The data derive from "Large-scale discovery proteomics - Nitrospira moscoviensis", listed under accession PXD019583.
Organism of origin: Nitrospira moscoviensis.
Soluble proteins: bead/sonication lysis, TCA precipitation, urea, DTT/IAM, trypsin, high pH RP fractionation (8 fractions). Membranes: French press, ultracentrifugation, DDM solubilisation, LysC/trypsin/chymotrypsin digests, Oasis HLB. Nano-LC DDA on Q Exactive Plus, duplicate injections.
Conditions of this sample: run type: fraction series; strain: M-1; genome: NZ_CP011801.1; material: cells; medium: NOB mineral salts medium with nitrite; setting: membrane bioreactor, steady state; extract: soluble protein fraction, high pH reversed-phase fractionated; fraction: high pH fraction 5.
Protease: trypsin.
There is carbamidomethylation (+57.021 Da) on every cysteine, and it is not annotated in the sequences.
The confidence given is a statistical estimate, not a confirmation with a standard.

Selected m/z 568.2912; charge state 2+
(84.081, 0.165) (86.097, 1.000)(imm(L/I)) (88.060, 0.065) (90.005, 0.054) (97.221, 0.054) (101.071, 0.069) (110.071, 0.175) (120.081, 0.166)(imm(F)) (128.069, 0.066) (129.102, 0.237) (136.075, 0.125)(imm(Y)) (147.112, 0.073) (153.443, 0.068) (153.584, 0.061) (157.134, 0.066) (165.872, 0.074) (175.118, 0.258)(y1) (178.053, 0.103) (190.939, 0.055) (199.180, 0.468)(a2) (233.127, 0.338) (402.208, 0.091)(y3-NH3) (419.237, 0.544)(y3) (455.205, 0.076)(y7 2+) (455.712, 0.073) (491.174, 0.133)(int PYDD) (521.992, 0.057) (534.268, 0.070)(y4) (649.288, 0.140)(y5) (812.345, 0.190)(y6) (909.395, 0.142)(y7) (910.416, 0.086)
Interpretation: LIPYDDPFR
Probability: 0.99
Elemental formula: C54H78N12O15
Calculated monoisotopic mass: 1134.5710 Da
Explained intensity: 64%
Bonds covered: 6 of 8
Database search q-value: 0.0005
Source protein: Glycosyltransferase RgtA/B/C/D-like domain-containing protein (NITMOv2_3375, A0A0K2GGM0)
Location: 431-439